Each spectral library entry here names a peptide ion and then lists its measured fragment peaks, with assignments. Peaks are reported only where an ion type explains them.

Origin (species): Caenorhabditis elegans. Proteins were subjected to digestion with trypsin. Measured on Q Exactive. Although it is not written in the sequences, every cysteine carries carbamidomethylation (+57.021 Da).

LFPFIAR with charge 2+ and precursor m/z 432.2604
70.066:33 <imm(P)>
86.097:62 <imm(L/I)>
120.081:100 <imm(F)>
233.165:47 <a2>
302.184:57 <y5++>
359.241:15 <y3>
506.309:19 <y4>
586.333:4 <y5-NH3>
603.361:44 <y5>
Match probability: 95%

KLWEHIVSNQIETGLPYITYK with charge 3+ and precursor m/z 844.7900
411.221:37 <y3>
524.310:18 <y4>
554.297:13 <b9++>
618.331:100 <b10++>
674.864:16 <b11++>
694.366:15 <b5>
739.401:13 <b12++>
784.421:81 <y6>
897.508:16 <y7>
906.526:26 <b7>
954.523:40 <y8>
996.501:12 <b17-NH3++>
1055.572:58 <y9>
1167.607:15 <y10-NH3>
1184.621:88 <y10>
Match probability: 99%

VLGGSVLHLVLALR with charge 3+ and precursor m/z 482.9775
110.072:13 <imm(H)>
175.119:16 <y1>
185.165:100 <a2>
213.160:26 <b2>
251.150:10 <int(LH)>
288.202:8 <y2>
301.151:14 <int(GGSV)>
315.166:5 <int(LGGS)>
350.218:2 <int(VLH)>
359.241:10 <y3>
386.240:8 <a5>
396.224:8 <b5-H2O>
411.271:31 <y7++>
414.234:3 <b5>
467.814:8 <y8++>
472.324:16 <y4>
517.346:6 <y9++>
560.863:5 <y10++>
571.392:30 <y5>
617.885:69 <y12++>
674.425:18 <y13++>
684.476:45 <y6>
821.535:56 <y7>
876.538:2 <b9>
934.620:24 <y8>
Match probability: 99%

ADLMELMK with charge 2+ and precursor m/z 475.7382
86.097:100 <imm(L/I)>
187.071:11 <b2>
278.152:4 <y2>
374.173:8 <int(LME)>
391.238:2 <y3>
520.279:7 <y4>
651.320:7 <y5>
764.404:4 <y6>
Match probability: 99%